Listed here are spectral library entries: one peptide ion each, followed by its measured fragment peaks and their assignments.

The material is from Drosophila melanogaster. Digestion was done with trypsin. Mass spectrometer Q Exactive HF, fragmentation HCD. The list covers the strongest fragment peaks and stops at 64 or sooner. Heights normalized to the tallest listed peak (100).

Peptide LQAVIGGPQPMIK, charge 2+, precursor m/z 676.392
101.071 3 Imm-Q
110.072 23
130.086 3 y1-17
131.108 3
131.118 36
136.076 16
143.118 6 int AV-28
147.113 9 y1
171.113 7 int AV
175.119 7
187.144 2
200.103 7 int QA
208.097 6
218.804 26
218.831 8
225.124 22 b2-17
226.119 9 int PQ
229.099 9 int PM
229.127 2
242.121 3
242.150 100 b2
247.108 3
255.144 2
260.196 6 y2
265.118 11
271.176 3
272.173 2
284.196 4 int AVI
288.202 11
293.113 3
296.161 3 b3-17
299.171 12 int QAV
313.187 94 b3
340.161 8 int GGPQ
341.217 2 int AVIG
342.184 7 int PMI
367.231 6
384.261 14 a4
412.256 19 b4
417.248 2
422.982 2
423.142 3
426.269 3
433.243 3
453.247 2
488.290 65 y4
492.256 10
567.292 2 int PQPMI
568.253 5
629.317 18
653.345 3
657.320 6
681.339 11
704.341 3
709.320 3
713.404 14 y6
728.388 4
750.368 2
770.421 23 y7
794.420 3
827.445 87 y8
940.530 67 y9
1039.597 20 y10
1110.634 47 y11
ID confidence: high, 99%

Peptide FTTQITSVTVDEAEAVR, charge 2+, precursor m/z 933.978
129.102 2
136.076 2
141.844 3
147.113 2
175.119 13 y1
176.107 3
185.092 2
191.086 2
212.103 7 int TQ-18
214.154 5 int QI-28
215.138 2 int IT
219.080 4
221.128 11 a2
230.114 23 int TQ
231.114 6 b2-18
242.149 2 int QI
249.124 16 b2
313.150 4 int TTQ-18
314.149 5
325.187 3 int TQI-18
326.172 2
331.164 3 int TTQ
332.160 10 b3-18
343.196 7 int TQI
345.224 7 y3
349.188 2
367.197 6
426.232 2
436.256 2
442.210 5
444.246 5 int TTQI
460.219 8 b4-18
478.229 12 b4
545.306 8 y5
549.340 2
555.295 2
556.280 3
563.318 5 a5
573.307 2 b5-18
591.317 3 b5
674.347 19 y6
692.357 2 b6
789.371 18 y7
823.414 2
824.413 4
850.949 3
888.435 13 y8
989.490 66 y9
1031.015 2
1088.558 27 y10
1143.524 2
1144.541 2
1157.590 2 y11-18
1175.590 46 y11
1258.612 6 y12-18
1276.290 2
1276.638 100 y12
1277.327 2
1371.686 2
1389.727 31 y13
1517.774 2 y14
1618.836 2 y15
1712.352 3
1712.931 8
ID confidence: high, 99%

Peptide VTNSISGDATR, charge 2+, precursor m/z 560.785
80.783 3
84.045 3
84.081 31
86.097 28 Imm-L/I
87.056 12 Imm-N
88.040 4 Imm-D
102.055 5
110.072 23
119.762 3
126.214 4
128.107 6
129.102 29
130.087 24
147.113 32
157.134 6
164.717 3
173.093 22 int AT
173.129 31 a2
175.120 22 y1
183.113 6 b2-18
201.088 14
201.124 30 b2
202.082 12 int NS
203.103 17
216.098 7 int TN
219.029 35
219.056 32
228.134 6
228.171 4
231.097 11
246.182 23
285.121 6
297.156 7 b3-18
298.686 3
302.777 3
330.131 5
344.498 3
347.205 13 y3
351.183 5 y7-18^2
384.187 12 b4-18
402.201 5 b4
477.215 4
489.274 4
517.297 4
519.245 17
539.286 5
551.768 3
606.285 100 y6
676.339 5
678.325 3
701.359 14 y7-18
719.370 21 y7
788.383 3 y8-18
789.410 6
806.401 27 y8
845.376 5
873.372 18
875.356 6
889.432 13
890.423 4
903.425 6 y9-17
918.467 7
919.457 6
920.442 34 y9
ID confidence: high, 99%

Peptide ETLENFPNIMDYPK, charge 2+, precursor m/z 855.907
120.081 12 Imm-F
129.103 16 y1-18
130.087 10 y1-17
136.076 5 Imm-Y
140.071 5
147.113 18 y1
157.134 5
175.119 4
185.092 5
185.128 4
187.144 4 int TL-28
195.077 11
200.139 3 int NI-28
203.102 6 a2
212.103 13 int PN
213.087 32 b2-18
215.139 9 int TL
226.083 5
226.155 4 y2-18
228.134 5 int NI
231.098 12 b2
243.133 19 int LE
244.165 37 y2
246.182 6
274.411 4
280.166 12
299.172 4
302.775 4
308.161 9
325.186 11 int PNI
326.170 26 b3-18
339.165 4 int LEN-18
344.182 10 b3
357.177 11 int LEN
407.229 19 y3
417.368 5
455.215 5 b4-18
473.221 4 b4
522.260 10 y4
525.250 6
571.254 20 int PNIMD
653.295 21 y5
698.329 4
706.319 9
716.327 11 b6-18
717.318 3 b6-17
718.323 3
734.323 15
794.341 4
802.350 5
880.434 10 y7
881.395 4
884.544 14
977.476 100 y8
979.457 4
1124.541 22 y9
1221.564 5 y10-17
1238.589 22 y10
1333.667 4
1350.637 4
1351.632 5
1367.617 5 y11
1669.194 4
1669.645 5
ID confidence: high, 99%